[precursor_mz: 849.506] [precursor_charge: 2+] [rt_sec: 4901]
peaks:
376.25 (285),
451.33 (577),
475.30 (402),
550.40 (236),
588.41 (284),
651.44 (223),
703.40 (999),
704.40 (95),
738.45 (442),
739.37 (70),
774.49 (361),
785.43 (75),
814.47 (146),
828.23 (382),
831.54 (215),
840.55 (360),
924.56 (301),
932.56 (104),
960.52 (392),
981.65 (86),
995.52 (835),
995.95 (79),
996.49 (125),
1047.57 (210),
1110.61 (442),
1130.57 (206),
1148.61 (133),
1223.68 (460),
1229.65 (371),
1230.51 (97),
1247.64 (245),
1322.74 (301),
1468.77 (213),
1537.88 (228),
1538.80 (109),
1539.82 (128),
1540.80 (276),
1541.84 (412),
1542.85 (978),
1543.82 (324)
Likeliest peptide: (+304.21)-AVIDAWSTVK(+304.21), 99%
PTMs: a TMTpro tag on the N-terminus and a TMTpro tag on K10
Calculated mass: 1697.0009 Da
Bonds covered: 9 of 9
From protein: Neutral metalloproteinase (KY5_2644, A0A291Q7R8)
Location: 352-361
Species: Streptomyces formicae
Neutral mass: 1696.997 Da
Residues the ladder does not order: none
Fragment ions: 376.25 b1; 451.33 y1; 475.30 b2; 550.40 y2; 588.41 b3; 651.44 y3; 703.40 b4; 704.40 b4 13C; 738.45 y4; 739.37 y4 13C; 774.49 b5; 840.55 precursor-H2O++; 924.56 y5; 932.56 a6; 960.52 b6; 995.52 y6; 1047.57 b7; 1110.61 y7; 1130.57 b8-H2O; 1148.61 b8; 1223.68 y8; 1229.65 b9-H2O; 1230.51 b9-H2O 13C; 1247.64 b9; 1322.74 y9

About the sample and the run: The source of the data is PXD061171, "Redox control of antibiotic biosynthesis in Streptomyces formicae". The sample was obtained from Streptomyces formicae. Sample conditions: material: whole-cell biomass; medium: SFM agar; time: 5 days growth. The digest was prepared with trypsin. Fragmentation by CID; spectra measured on Orbitrap Eclipse. Fragment masses are of low resolution, good to about 0.5 m/z.